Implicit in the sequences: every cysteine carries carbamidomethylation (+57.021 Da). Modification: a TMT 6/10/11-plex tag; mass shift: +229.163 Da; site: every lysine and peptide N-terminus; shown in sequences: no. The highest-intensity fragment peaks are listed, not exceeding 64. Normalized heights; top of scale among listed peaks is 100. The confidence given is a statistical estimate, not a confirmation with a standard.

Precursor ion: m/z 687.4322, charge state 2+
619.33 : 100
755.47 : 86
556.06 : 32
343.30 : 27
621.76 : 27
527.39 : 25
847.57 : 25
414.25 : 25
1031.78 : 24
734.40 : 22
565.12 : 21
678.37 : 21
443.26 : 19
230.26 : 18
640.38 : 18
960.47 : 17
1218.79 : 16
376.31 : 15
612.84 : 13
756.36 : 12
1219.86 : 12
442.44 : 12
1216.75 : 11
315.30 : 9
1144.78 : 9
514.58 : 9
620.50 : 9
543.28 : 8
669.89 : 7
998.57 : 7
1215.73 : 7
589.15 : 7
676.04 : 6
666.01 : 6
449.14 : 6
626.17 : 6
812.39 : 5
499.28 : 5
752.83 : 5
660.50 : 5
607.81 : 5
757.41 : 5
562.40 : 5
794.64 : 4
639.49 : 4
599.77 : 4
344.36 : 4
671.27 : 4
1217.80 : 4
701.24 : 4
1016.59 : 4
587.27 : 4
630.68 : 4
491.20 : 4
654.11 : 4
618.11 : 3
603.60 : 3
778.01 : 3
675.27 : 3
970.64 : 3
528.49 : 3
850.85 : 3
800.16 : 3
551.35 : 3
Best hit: LAILN(deam)GWK, 0.99
Mods: deamidation on N5
Molecular formula: C60[13C]8H110N12[15N]2O15
Monoisotopic mass: 1372.8484 Da
Error: +1.0 ppm
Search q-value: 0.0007
Protein match: Uncharacterized protein (PAPYR_4690, A0ABQ8UJJ0)
Residues: 623-630
Organism: Paratrimastix pyriformis
Residues whose order the peaks leave open: none
What each peak is: 376.31: y1; 562.40: y2; 619.33: y3; 734.40: y4; 847.57: y5; 960.47: y6; 1031.78: y7; 343.30: b1; 414.25: b2; 527.39: b3; 640.38: b4; 755.47: b5; 812.39: b6; 998.57: b7; 794.64: b6-H2O; 315.30: a1; 499.28: a3; 970.64: a7; 678.37: p-H2O^2; 528.49: b3+i; 620.50: y3+i; 756.36: b5+i

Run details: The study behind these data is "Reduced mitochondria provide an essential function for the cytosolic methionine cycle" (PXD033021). Derived from Paratrimastix pyriformis. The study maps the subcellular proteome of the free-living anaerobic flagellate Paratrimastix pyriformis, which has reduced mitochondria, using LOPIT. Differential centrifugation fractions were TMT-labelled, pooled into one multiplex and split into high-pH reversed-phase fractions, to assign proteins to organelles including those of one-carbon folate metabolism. The sample: material: cells; tmt channels: differential centrifugation subcellular fractions (LOPIT). Protein digestion was performed with trypsin. Spectra were acquired by CID fragmentation; the instrument was Orbitrap Fusion. Fragment m/z values are accurate only to about 0.5.